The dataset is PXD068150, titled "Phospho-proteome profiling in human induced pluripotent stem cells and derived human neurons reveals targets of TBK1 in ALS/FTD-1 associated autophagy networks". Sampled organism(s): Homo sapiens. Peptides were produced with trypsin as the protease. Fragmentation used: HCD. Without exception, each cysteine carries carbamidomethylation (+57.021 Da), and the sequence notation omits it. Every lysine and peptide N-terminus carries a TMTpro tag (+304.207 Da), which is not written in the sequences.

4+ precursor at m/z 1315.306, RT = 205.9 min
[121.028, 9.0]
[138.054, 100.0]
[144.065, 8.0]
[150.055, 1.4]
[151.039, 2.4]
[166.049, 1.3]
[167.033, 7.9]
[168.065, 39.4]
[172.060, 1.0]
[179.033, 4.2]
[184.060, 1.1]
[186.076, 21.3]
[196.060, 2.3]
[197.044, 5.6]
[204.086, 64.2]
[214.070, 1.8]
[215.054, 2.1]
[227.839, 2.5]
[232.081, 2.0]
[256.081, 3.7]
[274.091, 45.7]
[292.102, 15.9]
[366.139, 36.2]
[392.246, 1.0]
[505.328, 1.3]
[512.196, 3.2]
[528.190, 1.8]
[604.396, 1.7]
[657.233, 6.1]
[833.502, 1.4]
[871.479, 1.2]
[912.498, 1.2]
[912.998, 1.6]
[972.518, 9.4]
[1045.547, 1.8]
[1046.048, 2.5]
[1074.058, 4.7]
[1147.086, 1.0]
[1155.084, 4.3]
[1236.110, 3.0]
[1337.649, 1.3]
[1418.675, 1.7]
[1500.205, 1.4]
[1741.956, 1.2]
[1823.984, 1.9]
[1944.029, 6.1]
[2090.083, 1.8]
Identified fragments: 392.246 is b1+ +S; 505.328 is b2+ +L; 604.396 is b3+ +V; 833.502 is b5+ +TQ; 138.054 is HexNAc fragment oxonium; 144.065 is HexNAc fragment oxonium; 168.065 is HexNAc-2H2O oxonium; 186.076 is HexNAc-H2O oxonium; 204.086 is HexNAc oxonium; 274.091 is NeuAc-H2O oxonium; 292.102 is NeuAc oxonium; 366.139 is HexHexNAc oxonium; 528.190 is Hex2HexNAc oxonium; 657.233 is HexHexNAcNeuAc oxonium; 972.518 is Y1++; 1074.058 is Y2++; 1155.084 is Y3++; 1236.110 is Y4++; 1944.029 is Y1+
First choice: SLVTQYLNATGNR plus an N-glycan near 3517 Da; its composition is open
Certainty: highly likely